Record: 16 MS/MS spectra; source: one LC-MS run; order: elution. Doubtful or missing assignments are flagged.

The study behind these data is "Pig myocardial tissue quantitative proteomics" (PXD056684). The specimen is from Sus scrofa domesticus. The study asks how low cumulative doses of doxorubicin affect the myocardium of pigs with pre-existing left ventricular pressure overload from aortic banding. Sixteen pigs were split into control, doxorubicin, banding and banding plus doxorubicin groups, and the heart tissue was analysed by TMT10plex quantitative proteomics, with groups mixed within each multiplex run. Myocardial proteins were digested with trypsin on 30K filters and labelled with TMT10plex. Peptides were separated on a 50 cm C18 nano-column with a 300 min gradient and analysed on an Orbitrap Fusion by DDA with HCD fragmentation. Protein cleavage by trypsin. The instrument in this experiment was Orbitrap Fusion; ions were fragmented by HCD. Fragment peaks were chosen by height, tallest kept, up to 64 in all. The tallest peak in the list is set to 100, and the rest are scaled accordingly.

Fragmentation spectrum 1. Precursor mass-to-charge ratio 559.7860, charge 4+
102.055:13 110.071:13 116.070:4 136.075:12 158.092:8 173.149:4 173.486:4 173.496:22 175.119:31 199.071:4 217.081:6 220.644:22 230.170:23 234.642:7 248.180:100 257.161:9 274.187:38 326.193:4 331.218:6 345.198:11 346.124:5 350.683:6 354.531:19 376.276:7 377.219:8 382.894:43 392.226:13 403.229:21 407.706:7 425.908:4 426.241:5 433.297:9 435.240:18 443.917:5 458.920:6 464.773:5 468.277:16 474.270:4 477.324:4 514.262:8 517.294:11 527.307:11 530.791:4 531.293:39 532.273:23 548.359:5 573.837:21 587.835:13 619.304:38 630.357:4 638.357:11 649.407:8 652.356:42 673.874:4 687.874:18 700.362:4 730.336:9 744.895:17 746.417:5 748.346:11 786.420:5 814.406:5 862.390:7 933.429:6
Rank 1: (tmt)-DEMVRTVIEPMAC(cam)EGLR as its M+1 isotope [0.30]; or none of these [0.70]
Labelled peaks:
102.055 E immonium
158.092 y1-17
175.119 y1
230.170 cleaved tag
345.198 b1
474.270 y4
530.791 b7^2
531.293 b7^2 isotope
700.362 b10^2
933.429 y8

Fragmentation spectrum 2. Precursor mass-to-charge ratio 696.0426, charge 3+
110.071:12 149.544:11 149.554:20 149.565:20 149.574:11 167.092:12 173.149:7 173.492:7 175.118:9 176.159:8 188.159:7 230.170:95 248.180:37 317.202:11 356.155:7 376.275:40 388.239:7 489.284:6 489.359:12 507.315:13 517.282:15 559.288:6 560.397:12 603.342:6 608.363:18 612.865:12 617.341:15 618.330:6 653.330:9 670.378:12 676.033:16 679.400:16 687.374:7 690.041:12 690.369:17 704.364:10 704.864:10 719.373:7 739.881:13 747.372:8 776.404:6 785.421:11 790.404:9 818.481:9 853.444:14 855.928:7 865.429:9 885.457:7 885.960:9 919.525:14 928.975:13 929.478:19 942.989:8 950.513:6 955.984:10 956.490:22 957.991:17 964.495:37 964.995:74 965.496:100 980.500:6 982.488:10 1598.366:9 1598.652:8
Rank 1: (tmt)-SAESEK(tmt)EM(cam)ATMK(tmt) [0.35]; or (tmt)-SAESE(cam)K(tmt)EMATMK(tmt) [0.20]; or (tmt)-SAESEK(tmt)E(cam)MATMK(tmt) [0.15]; or none of these [0.30]
These differ only in where the modification sits.
Labelled peaks, assuming the first:
230.170 cleaved tag
317.202 b1
376.275 y1
388.239 b2
489.284 a3
507.315 y2
517.282 b3
608.363 y3
679.400 y4
690.041 precursor-18^3
690.369 precursor-17^3
704.364 b8^2
704.864 b8^2 isotope
739.881 b9^2
785.421 y9^2
790.404 b10^2
855.928 b11^2
885.457 y11^2
885.960 y11^2 isotope

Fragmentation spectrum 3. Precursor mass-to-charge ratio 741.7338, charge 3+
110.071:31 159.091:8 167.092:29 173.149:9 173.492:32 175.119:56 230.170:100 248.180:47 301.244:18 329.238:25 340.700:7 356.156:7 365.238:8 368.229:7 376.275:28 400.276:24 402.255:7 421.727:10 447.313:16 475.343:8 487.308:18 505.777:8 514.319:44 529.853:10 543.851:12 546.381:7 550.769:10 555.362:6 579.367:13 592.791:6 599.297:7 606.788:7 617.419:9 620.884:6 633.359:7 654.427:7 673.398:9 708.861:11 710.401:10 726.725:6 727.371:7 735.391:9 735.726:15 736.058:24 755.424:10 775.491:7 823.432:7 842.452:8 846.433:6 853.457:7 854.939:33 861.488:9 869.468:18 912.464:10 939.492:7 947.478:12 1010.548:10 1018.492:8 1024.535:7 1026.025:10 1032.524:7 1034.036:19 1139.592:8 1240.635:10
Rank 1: (tmt)-RFHGDEEPFHSVGLPIR as its M+1 isotope [0.50]; or none of these [0.50]
Labelled peaks:
110.071 H immonium
175.119 y1
230.170 cleaved tag
368.229 y3-17
421.727 b5^2
550.769 b7^2
555.362 y5
599.297 b8^2
654.427 y6
710.401 b4-17
735.391 precursor-18^3
735.726 precursor-17^3
736.058 precursor-17^3 isotope
842.452 b5
861.488 y8-17
1024.535 b16^2

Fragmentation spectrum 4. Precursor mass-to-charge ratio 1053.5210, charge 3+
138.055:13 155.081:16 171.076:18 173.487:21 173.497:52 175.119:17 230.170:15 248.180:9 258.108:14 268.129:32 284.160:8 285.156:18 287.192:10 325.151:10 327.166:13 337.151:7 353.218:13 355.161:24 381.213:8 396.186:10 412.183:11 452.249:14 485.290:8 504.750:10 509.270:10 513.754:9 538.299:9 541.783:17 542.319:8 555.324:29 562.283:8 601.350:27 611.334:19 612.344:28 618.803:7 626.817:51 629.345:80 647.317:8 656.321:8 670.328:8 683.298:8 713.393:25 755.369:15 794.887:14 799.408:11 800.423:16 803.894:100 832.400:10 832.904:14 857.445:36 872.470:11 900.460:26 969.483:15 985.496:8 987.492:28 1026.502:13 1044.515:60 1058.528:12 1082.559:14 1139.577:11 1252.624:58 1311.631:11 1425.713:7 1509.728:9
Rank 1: (tmt)-GPTGSP(ox)GTSGPP(ox)GLAGPP(ox)GSP(ox)GPQGSTGPP(ox)GIR [0.70]; or none of these [0.30]
Labelled peaks:
155.081 internal-GP
171.076 internal-P(ox)G
175.119 y1
230.170 cleaved tag
258.108 internal-GSP(ox)
268.129 internal-GPP(ox)
284.160 internal-P(ox)GL
287.192 b1
325.151 internal-GPP(ox)G
355.161 internal-SGPP(ox)
381.213 internal-PP(ox)GL
396.186 internal-P(ox)GPQ
452.249 internal-PP(ox)GLA
485.290 b3
509.270 internal-PP(ox)GLAG
538.299 y5-17
541.783 y11^2
555.324 y5
601.350 a5
611.334 b5-18
612.344 y6
626.817 y13^2
629.345 b5
670.328 y14^2
713.393 y7
755.369 y16^2
794.887 y17-18^2
799.408 b7
800.423 y8
803.894 y17^2
832.400 y18^2
832.904 y18^2 isotope
857.445 y9
872.470 a8
900.460 b8
969.483 b9-18
985.496 y10
987.492 b9
1026.502 b10-18
1044.515 b10
1082.559 y11
1139.577 y12
1252.624 y13
1311.631 b13
1509.728 y16

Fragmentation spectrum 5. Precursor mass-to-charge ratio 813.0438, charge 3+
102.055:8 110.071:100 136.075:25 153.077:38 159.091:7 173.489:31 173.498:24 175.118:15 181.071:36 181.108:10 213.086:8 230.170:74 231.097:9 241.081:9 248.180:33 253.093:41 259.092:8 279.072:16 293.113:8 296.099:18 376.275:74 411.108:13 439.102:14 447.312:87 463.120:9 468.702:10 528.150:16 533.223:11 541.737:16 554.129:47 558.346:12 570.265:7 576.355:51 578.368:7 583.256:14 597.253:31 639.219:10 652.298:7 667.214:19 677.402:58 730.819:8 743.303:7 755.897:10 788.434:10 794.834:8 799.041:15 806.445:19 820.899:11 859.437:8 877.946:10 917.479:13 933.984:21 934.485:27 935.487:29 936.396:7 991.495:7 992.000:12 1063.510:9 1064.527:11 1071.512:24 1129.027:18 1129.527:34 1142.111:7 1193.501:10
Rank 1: HDC(cam)DLLREQYEEEQESK(tmt) [0.45]; or none of these [0.55]
Labelled peaks:
102.055 E immonium
110.071 H immonium
136.075 Y immonium
230.170 cleaved tag
253.093 b2
376.275 y1
528.150 b4
794.834 b12^2

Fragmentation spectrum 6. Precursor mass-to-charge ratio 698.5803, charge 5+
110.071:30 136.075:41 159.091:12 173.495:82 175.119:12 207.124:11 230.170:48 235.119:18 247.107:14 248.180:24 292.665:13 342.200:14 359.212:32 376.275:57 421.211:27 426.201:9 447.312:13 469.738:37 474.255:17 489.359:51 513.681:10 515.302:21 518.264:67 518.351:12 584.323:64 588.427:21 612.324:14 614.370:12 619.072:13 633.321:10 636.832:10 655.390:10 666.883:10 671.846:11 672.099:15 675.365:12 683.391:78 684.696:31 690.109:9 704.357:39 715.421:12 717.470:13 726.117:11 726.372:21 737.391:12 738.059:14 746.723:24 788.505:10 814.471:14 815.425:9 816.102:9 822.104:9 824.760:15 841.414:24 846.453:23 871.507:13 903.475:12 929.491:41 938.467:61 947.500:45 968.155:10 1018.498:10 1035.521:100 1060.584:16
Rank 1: (tmt)-GVEVTVGH(cam)EQEEGGK(tmt)WPHAGTAEVIK(tmt) [0.65]; or (tmt)-GVEVTVGHEQEEGGK(tmt)WPH(cam)AGTAEVIK(tmt) [0.05]; or none of these [0.30]
These differ only in where the modification sits.
Labelled peaks, assuming the first:
110.071 H immonium
159.091 W immonium
230.170 cleaved tag
342.200 internal-EVI
376.275 y1
489.359 y2
515.302 b3
588.427 y3
614.370 b4
684.696 b15^3
715.421 b5
717.470 y4
726.372 b11^2
746.723 b16^3
788.505 y5
824.760 b18^3
871.507 b7

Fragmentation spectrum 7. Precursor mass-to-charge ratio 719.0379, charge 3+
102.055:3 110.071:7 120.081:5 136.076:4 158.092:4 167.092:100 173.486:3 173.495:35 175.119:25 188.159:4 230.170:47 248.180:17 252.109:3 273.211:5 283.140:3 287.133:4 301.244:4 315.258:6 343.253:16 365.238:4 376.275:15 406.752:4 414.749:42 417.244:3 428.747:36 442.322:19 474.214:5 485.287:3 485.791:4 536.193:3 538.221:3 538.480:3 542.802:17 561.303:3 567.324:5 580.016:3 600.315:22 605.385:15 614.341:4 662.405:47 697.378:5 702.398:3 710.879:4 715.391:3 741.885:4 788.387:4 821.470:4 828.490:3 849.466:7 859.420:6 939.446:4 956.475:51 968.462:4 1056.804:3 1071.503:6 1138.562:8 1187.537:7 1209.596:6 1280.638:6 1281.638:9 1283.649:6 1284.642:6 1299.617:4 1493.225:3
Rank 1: (tmt)-IVYGH(cam)LDDPANQEIER [0.90]
Labelled peaks:
102.055 E immonium
110.071 H immonium
136.076 Y immonium
158.092 y1-17
175.119 y1
230.170 cleaved tag
252.109 internal-GH(cam)
283.140 internal-PAN
287.133 y2-17
315.258 a1
343.253 b1
417.244 y3
428.747 b5^2
442.322 b2
485.287 b6^2
538.221 internal-H(cam)LDD
542.802 b7^2
600.315 b8^2
605.385 b3
662.405 b4
788.387 y6
859.420 y7
939.446 y8-17
956.475 y8
1071.503 y9
1299.617 y11

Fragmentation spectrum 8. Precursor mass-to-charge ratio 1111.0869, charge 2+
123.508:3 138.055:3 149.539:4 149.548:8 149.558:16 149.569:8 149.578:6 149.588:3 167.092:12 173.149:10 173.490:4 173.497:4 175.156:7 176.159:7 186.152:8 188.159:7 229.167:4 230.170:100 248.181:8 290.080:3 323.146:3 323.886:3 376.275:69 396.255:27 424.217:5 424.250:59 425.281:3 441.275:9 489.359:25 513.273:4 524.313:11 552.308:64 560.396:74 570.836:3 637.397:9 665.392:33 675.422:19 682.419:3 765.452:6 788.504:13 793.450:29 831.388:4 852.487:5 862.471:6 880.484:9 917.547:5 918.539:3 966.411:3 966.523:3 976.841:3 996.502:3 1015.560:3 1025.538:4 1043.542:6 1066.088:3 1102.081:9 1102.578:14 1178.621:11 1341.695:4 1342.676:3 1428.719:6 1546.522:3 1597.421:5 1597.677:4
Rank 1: (tmt)-H(cam)QIQSYTC(cam)EIDALK(tmt) [0.90]
Labelled peaks:
230.170 cleaved tag
290.080 internal-C(cam)E
376.275 y1
396.255 a1
424.250 b1
489.359 y2
524.313 a2
552.308 b2
560.396 y3
637.397 a3
665.392 b3
675.422 y4
765.452 a4
788.504 y5
793.450 b4
831.388 b11^2
852.487 a5
862.471 b5-18
880.484 b5
917.547 y6
1025.538 b6-18
1043.542 b6
1102.081 precursor-18^2
1102.578 precursor-17^2
1178.621 y8
1341.695 y9
1428.719 y10

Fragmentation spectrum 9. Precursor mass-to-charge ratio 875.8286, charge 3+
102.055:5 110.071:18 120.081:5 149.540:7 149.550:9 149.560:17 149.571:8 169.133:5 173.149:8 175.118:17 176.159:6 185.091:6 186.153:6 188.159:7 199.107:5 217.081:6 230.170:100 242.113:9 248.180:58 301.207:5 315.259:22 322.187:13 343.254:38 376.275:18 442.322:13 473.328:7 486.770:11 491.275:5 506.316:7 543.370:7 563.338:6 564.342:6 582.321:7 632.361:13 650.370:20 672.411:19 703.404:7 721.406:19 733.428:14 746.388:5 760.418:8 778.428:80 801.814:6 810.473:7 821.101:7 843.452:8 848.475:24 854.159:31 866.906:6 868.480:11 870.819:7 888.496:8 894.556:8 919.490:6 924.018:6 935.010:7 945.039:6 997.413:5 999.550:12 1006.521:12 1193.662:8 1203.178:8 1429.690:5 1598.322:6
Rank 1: (tmt)-LVTEPTEIM(ox)VSERPPK(tmt)PLN as its M+1 isotope [0.70]; or none of these [0.30]
Labelled peaks:
102.055 E immonium
230.170 cleaved tag
315.259 a1
343.254 b1
442.322 b2
543.370 b3
672.411 b4
854.159 precursor-64^3
894.556 y6
999.550 b7

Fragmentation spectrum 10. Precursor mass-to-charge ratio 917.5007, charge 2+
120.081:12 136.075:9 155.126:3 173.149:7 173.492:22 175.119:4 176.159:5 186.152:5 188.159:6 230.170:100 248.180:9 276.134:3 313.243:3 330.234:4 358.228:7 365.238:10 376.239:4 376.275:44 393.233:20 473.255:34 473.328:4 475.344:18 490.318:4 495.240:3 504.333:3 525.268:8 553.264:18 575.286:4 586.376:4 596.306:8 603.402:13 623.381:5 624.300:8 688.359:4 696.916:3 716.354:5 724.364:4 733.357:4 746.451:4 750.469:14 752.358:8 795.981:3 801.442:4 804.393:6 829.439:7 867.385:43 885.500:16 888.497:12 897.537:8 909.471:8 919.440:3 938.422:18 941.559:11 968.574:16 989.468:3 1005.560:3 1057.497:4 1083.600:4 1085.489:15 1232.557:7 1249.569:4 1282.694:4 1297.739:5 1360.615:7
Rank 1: (tmt)-QN(deam)GWLPISAM(ox)NK(tmt) [0.90]; or (tmt)-QN(deam)GWLP(ox)ISAMNK(tmt) [0.05]
These differ only in where the modification sits.
Labelled peaks, assuming the first:
230.170 cleaved tag
330.234 a1
358.228 b1
376.275 y1
473.255 b2
490.318 y2
688.359 a4
716.354 b4
801.442 a5
829.439 b5
885.500 precursor-64^2
909.471 b6-17
941.559 y7-64
1005.560 y7
1297.739 y10-64

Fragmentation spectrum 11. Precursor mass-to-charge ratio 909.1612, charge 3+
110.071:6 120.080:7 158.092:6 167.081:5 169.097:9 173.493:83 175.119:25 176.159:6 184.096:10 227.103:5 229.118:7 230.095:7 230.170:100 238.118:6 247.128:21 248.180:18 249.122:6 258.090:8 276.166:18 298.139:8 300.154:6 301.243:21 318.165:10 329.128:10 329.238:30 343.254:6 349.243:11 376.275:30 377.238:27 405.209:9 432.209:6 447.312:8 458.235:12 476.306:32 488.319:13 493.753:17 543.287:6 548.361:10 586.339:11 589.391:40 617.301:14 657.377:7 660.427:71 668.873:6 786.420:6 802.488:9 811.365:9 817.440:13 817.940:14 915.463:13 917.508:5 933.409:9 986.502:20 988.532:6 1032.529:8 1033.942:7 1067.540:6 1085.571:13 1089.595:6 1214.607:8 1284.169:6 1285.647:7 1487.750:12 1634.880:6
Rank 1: (tmt)-FVLAPC(cam)ATPAEAFIQK(tmt)DETR as its M+3 isotope [0.99]
Labelled peaks:
120.080 F immonium
158.092 y1-17
175.119 y1
230.170 cleaved tag
276.166 y2
298.139 internal-PAE
329.128 internal-APC(cam)
349.243 a1
377.238 b1
405.209 y3
476.306 b2
589.391 b3
660.427 b4
668.873 y9^2
817.440 y12^2
817.940 y12^2 isotope
917.508 b6
1067.540 y17^2
1089.595 b8

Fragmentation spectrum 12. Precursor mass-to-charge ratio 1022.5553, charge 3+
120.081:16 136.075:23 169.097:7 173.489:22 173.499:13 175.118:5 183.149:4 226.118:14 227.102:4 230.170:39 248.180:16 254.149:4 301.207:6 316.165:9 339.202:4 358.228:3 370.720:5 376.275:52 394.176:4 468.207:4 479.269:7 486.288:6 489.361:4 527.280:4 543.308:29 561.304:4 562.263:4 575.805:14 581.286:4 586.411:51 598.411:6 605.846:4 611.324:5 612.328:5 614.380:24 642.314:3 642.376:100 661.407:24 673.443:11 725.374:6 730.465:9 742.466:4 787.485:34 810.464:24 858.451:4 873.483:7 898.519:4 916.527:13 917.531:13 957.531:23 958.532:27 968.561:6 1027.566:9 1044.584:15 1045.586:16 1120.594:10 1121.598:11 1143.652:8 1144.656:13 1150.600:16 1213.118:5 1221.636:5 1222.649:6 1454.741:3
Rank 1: (tmt)-ALGSAIDYTVENVFESAPNPRDLK(tmt) as its M+1 isotope [0.55]; or none of these [0.45]
Labelled peaks:
120.081 F immonium
136.075 Y immonium
230.170 cleaved tag
301.207 b1
376.275 y1
486.288 y6^2
489.361 y2
742.466 b6
858.451 y13^2
1121.598 b9

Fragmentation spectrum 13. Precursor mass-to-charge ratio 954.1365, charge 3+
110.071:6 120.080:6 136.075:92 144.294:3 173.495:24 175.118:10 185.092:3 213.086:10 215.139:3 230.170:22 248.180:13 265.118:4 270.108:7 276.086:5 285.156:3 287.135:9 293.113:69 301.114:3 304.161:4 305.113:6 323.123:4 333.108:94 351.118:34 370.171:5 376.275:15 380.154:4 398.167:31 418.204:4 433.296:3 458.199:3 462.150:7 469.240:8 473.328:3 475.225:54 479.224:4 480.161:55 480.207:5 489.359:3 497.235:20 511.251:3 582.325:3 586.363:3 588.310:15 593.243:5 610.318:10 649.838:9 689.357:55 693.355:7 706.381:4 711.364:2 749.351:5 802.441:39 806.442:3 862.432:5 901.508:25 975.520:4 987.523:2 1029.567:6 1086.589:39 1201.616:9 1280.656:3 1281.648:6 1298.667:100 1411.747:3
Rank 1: (tmt)-SSTEDLLFSDDTEC(cam)LANLQDK(tmt) as its M+1 isotope [0.40]; or none of these [0.60]
Labelled peaks:
120.080 F immonium
230.170 cleaved tag
376.275 y1
749.351 b5
862.432 b6
975.520 b7

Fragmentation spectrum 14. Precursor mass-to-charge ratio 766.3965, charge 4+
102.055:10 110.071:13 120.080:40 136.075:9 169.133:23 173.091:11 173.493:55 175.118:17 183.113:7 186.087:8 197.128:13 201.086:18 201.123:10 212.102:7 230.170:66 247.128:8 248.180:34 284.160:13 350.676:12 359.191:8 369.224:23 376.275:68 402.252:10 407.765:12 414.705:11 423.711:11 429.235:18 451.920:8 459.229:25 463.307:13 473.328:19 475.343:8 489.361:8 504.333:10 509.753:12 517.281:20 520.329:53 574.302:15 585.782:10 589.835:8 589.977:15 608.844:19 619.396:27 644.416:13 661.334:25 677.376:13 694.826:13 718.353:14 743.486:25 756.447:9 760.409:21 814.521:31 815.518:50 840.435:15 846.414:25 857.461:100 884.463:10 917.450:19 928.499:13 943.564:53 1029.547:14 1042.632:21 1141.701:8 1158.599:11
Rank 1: (tmt)-ATN(deam)GSGQATSTAELLVTAETAPPNFVQR as its M+1 isotope [0.90]
Labelled peaks:
102.055 E immonium
120.080 F immonium
175.118 y1
230.170 cleaved tag
402.252 b2
429.235 y7^2
517.281 b3
574.302 b4
661.334 b5
718.353 b6
760.409 y6
840.435 y7-17
846.414 b7
857.461 y7
884.463 y16-17^2
917.450 b8
928.499 y8
1029.547 y9

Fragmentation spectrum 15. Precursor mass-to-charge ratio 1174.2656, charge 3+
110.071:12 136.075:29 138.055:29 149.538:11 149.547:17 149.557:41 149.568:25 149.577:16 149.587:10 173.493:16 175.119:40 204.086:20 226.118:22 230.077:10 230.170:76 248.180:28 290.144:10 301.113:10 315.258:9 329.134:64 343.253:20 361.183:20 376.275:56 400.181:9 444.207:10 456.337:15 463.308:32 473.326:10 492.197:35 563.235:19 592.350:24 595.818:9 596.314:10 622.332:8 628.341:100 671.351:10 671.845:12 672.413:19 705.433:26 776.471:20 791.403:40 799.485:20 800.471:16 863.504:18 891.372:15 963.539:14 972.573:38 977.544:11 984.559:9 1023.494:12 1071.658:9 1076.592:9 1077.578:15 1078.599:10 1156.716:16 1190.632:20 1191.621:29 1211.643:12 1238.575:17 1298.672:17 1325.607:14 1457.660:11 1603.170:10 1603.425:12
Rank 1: (tmt)-IITN(deam)QYNNPAGLYSSENISSFNSALESK(tmt) [0.95]
Labelled peaks:
136.075 Y immonium
226.118 internal-PAG
230.170 cleaved tag
315.258 a1
343.253 b1
376.275 y1
444.207 internal-SENI
456.337 b2
463.308 y2
592.350 y3
672.413 b4
705.433 y4
776.471 y5
800.471 b5
863.504 y6
963.539 b6
977.544 y7
1077.578 b7
1191.621 b8
1211.643 y9
1298.672 y10

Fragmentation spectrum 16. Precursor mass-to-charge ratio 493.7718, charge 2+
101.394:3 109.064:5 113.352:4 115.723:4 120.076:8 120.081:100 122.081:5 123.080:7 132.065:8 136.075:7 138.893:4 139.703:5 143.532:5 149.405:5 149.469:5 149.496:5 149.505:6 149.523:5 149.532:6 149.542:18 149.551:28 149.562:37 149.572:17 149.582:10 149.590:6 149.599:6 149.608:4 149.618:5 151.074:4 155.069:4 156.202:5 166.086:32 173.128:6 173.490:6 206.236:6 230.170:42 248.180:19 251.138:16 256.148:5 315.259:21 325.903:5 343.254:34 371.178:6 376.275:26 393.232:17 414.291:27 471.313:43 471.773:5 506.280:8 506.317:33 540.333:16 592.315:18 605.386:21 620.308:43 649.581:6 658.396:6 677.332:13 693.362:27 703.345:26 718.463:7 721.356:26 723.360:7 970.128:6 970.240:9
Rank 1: no peptide assigned